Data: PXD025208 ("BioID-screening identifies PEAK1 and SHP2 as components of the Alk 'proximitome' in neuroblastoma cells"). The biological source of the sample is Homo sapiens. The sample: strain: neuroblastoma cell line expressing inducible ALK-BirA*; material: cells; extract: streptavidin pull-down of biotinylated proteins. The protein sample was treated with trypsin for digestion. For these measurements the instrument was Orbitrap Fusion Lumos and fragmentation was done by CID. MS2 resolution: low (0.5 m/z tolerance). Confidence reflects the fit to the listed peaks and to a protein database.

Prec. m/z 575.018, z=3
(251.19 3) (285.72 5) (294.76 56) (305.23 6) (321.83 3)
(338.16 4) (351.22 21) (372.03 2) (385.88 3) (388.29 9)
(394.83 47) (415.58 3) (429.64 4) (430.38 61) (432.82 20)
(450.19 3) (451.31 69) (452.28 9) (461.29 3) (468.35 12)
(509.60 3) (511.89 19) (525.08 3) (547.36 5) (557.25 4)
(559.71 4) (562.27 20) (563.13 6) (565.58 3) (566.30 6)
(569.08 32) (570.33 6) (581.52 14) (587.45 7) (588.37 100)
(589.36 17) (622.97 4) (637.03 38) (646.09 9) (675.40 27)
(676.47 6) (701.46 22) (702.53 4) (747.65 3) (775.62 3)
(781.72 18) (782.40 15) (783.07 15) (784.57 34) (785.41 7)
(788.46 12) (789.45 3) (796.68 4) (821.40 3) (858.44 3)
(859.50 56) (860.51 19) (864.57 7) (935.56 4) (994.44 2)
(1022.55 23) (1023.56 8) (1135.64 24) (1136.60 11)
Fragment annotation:
451.31 → y1
588.37 → y2
294.76 → y2++
701.46 → y3
351.22 → y3++
864.57 → y4
432.82 → y4++
935.56 → y5
468.35 → y5++
581.52 → y7++
388.29 → y7+++
562.27 → b3
675.40 → b4
788.46 → b5
394.83 → b5++
859.50 → b6
430.38 → b6++
1022.55 → b7
511.89 → b7++
1135.64 → b8
637.03 → b9++
570.33 → y2-H2O
569.08 → precursor-H2O+++
452.28 → y1 13C
563.13 → b3 13C
589.36 → y2 13C
676.47 → b4 13C
702.53 → y3 13C
789.45 → b5 13C
860.51 → b6 13C
1023.56 → b7 13C
1136.60 → b8 13C
Putative peptide: (tmtpro)-AADLLAYIHK(tmtpro)
Confidence: 99%
Modified residues: a TMTpro tag on the N-terminus and a TMTpro tag on K10 | Molecular formula: C68[13C]14H133N15[15N]4O20 | Bond coverage: 7 of 9 | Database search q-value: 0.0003 | Protein match: Transient receptor potential cation channel subfamily M member 7 (TRPM7, Q96QT4) | Precursor neutral mass: 1722.032 Da | Order not shown by the fragments: A1-D3